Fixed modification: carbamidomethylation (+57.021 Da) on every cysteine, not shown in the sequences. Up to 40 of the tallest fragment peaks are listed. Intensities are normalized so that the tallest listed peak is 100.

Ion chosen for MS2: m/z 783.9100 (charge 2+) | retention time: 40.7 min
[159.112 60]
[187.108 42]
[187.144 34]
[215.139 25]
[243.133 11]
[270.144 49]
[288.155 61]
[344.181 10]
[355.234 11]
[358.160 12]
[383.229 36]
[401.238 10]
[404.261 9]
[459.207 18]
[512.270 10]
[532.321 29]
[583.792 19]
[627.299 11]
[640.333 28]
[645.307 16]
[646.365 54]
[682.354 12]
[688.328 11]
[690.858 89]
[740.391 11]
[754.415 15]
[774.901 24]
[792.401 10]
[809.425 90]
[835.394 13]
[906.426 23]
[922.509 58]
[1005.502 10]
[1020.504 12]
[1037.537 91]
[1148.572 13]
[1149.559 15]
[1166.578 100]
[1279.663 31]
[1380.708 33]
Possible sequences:
#1 SVTLEDLYNGATRK | 99%
Mods: none
Molecular formula: C67H111N19O24
Monoisotopic mass: 1565.8049 Da
Precursor mass error: +0.3 ppm
Protein's organism: Homo sapiens
Measured neutral mass: 1565.805 Da
Residues the ladder does not order: G10-A11, T12-K14
Ion assignments:
[159.112 60] a2
[187.108 42] b2
[187.144 34] int. TL-CO
[215.139 25] int. TL
[243.133 11] int. LE
[270.144 49] b3-H2O
[288.155 61] b3
[344.181 10] int. TLE
[355.234 11] unassigned
[358.160 12] int. LED
[383.229 36] b4-H2O
[401.238 10] b4
[404.261 9] y3
[459.207 18] int. TLED
[512.270 10] b5-H2O
[532.321 29] y5
[583.792 19] y10^2+
[627.299 11] b6-H2O
[640.333 28] y11^2+
[645.307 16] b6
[646.365 54] y6
[682.354 12] unassigned
[688.328 11] unassigned
[690.858 89] y12^2+
[740.391 11] y13^2+
[754.415 15] unassigned
[774.901 24] p-H2O^2+
[792.401 10] y7-NH3
[809.425 90] y7
[835.394 13] unassigned
[906.426 23] unassigned
[922.509 58] y8
[1005.502 10] unassigned
[1020.504 12] y9-NH3
[1037.537 91] y9
[1148.572 13] y10-H2O
[1149.559 15] y10-NH3
[1166.578 100] y10
[1279.663 31] y11
[1380.708 33] y12

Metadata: Sample organism: Homo sapiens. These are HCD spectra.